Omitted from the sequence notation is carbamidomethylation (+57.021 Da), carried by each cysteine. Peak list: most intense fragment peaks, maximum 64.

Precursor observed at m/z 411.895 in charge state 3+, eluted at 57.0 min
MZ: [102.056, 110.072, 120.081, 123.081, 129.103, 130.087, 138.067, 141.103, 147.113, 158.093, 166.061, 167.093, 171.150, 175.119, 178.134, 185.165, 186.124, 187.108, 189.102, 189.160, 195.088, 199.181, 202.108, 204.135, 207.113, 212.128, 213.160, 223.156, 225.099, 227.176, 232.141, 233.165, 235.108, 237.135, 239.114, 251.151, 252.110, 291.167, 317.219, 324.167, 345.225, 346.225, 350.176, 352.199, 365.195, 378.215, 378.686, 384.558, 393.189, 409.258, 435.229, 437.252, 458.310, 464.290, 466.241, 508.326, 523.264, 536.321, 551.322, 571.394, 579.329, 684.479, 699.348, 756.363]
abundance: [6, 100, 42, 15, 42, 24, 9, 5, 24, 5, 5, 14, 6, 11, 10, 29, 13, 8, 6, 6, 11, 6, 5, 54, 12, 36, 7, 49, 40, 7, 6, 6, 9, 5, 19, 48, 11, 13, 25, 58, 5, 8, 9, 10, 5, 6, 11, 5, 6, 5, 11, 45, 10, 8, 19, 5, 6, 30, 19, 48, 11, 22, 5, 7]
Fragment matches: 110.072 [Imm-H]; 120.081 [Imm-F]; 129.103 [y_1-H2O]; 130.087 [y_1-NH3]; 147.113 [y_1]; 185.165 [internal VL-CO]; 186.124 [y_2-H2O]; 187.108 [y_2-NH3]; 204.135 [y_2]; 207.113 [internal SF-CO]; 213.160 [internal VL]; 225.099 [b_2]; 235.108 [internal SF]; 237.135 [internal HV]; 317.219 [y_3]; 324.167 [b_3]; 409.258 [a_4]; 437.252 [b_4]; 464.290 [y_4]; 508.326 [a_5]; 536.321 [b_5]; 551.322 [y_5]
First choice: SHVLVM(+15.99)SFIGK, probability 0.99
Elemental formula: C56H92N14O15S
Calculated mass: 1232.6587 Da
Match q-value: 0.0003
Protein's organism: Homo sapiens
Precursor neutral mass: 1232.663 Da
Residues the ladder does not order: S1-H2
Looks chimeric with: HLLLLGR (2+, m/z 411.27): 175.119 [y_1]; 232.141 [y_2]; 251.151 [b_2]; 345.225 [y_3]; 458.310 [y_4]; 571.394 [y_5]; 684.479 [y_6]

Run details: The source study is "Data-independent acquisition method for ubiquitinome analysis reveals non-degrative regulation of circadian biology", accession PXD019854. Organism(s): Homo sapiens. Lysis in SDC buffer, reduction/alkylation, trypsin/LysC digestion; basic reversed-phase fractionation into 96 fractions concatenated into pools; K-ε-GG antibody diGly enrichment; nanoLC (50 cm C18) on Q Exactive HF-X, DDA Top12 HCD for library. The sample: strain: U2OS; material: cells; treatment: MG132 (proteasome inhibitor); dose: 10 µM; time: 4 h; medium: DMEM with 10% fetal bovine serum; extract: diGly (K-ε-GG) antibody enrichment; fraction: pool P2. Digest: trypsin. Ions fragmented via HCD.